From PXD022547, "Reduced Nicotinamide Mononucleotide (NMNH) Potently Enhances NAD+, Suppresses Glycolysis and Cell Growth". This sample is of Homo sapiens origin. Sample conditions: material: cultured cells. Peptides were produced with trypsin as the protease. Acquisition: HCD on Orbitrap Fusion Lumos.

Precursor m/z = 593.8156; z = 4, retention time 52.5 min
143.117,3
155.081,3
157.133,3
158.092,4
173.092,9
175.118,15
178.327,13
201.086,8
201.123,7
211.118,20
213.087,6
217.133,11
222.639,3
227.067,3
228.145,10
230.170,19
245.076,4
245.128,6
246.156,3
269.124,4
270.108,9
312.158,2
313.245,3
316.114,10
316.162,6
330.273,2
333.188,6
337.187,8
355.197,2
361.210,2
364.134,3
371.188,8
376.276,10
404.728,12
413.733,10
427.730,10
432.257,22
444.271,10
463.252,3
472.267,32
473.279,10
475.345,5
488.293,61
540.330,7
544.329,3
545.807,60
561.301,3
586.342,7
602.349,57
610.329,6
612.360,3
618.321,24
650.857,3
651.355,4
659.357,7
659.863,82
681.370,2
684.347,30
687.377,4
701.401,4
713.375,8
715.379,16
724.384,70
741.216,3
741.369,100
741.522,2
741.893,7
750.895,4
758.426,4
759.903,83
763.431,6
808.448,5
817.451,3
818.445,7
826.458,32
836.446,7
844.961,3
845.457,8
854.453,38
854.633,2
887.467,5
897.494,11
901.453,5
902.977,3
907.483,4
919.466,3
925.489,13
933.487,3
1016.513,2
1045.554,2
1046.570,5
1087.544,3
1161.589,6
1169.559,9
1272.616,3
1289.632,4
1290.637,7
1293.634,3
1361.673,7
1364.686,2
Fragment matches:
175.12  y1 +R
246.16  y2 +A
333.19  y3 +S
432.26  y4 +V
561.30  y5 +E
618.32  y6 +G
488.29  y7(2+) +K[TMT6plex]
545.81  y8(2+) +D
602.35  y9(2+) +I
659.86  y10(2+) +D
724.38  y11(2+) +E
759.90  y12(2+) +A
844.96  y14(2+) +GL
228.15  b2 +AR
472.27  b4 +PF
684.35  b6 +PD
741.37  b7 +G
371.19  b7(2+)
854.45  b8 +L
427.73  b8(2+)
925.49  b9 +A
463.25  b9(2+)
1169.56  b11 +ED
158.09  y1-NH3
316.16  y3-NH3
650.86  y10-H2O(2+)
651.36  y10-NH3(2+)
715.38  y11-H2O(2+)
750.90  y12-H2O(2+)
211.12  b2-NH3
836.45  b8-H2O
907.48  b9-H2O
444.27  a4
713.38  a7
826.46  a8
897.49  a9
173.09  internal AE-CO
201.09  internal AE
213.09  internal PD
217.13  internal PF-CO
227.07  internal ED-H2O
245.08  internal ED
245.13  internal PF
270.11  internal PDG
316.11  internal AED
544.33  internal K[TMT6plex]GE
659.36  internal DK[TMT6plex]GE
701.40  internal DIDK[TMT6plex]
230.17  whole tag
Peptide matches:
1. ARPFPDGLAEDIDK[TMT6plex]GEVSAR, secure
Modifications: a TMT 6/10/11-plex tag on K14 | Precursor error: -0.1 ppm | Explained intensity: 80% | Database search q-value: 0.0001 | Organism: Homo sapiens | Order not fixed by the main ion series: A1-R2, P3-F4, P5-D6